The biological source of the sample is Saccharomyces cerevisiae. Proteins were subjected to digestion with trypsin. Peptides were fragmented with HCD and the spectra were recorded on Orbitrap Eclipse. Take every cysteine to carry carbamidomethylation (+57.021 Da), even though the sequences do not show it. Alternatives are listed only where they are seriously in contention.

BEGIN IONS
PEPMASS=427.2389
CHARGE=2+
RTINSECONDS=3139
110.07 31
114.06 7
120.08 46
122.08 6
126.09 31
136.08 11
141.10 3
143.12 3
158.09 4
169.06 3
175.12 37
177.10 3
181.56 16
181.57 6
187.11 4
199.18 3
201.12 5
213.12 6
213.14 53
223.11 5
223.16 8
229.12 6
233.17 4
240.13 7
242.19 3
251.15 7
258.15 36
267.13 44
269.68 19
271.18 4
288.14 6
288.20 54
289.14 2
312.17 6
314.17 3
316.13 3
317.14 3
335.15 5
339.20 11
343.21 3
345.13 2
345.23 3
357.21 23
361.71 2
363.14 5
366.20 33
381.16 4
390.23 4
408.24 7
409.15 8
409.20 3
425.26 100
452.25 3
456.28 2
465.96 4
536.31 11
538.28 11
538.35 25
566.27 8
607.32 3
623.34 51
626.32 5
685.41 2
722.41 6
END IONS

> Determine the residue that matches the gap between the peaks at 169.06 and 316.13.
It works out to 147.07, which fits phenylalanine (F) (residue mass 147.07).

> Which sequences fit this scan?
(pyro)-QGFLHIR, probability 99%

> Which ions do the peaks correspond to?
Imm-H (110.07), Imm-F (120.08), y1-NH3 (158.09), b2 (169.06), y1 (175.12), LH-CO internal (223.16), LH internal (251.15), y4^2 (269.68), y2-NH3 (271.18), a3 (288.14), y2 (288.20), b3 (316.13), y5^2 (343.21), y3-NH3 (408.24), y3 (425.26), a5 (538.28), y4 (538.35), b5 (566.27), y5 (685.41)

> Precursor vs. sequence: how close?
The calculated m/z equals 427.2376; accordingly, the error equals +3.1 ppm.

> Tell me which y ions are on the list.
y1, y2, y3, y4 and y5.